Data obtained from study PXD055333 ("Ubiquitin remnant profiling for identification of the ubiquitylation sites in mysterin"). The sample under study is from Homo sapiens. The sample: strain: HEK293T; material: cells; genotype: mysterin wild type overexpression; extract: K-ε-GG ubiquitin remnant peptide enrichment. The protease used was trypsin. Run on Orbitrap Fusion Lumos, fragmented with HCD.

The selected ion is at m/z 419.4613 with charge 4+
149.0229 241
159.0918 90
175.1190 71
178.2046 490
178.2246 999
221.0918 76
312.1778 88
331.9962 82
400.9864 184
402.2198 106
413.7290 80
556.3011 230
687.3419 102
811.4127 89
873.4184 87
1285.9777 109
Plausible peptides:
1. YGIK(gg)PEWMMIHR (confidence 99%)
Modified residues: a diglycine remnant of ubiquitin on K4
Precursor mass error: -0.6 ppm
Backbone bonds with an ion: 6 of 11
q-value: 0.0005
Neutral mass: 1673.816 Da
Stretches of unproven order: Y1-G2, I3-E6, M9-I10
Fragment annotation: 159.0918 -> immonium W; 175.1190 -> y1; 221.0918 -> b2; 312.1778 -> y2; 556.3011 -> y4; 687.3419 -> y5; 873.4184 -> y6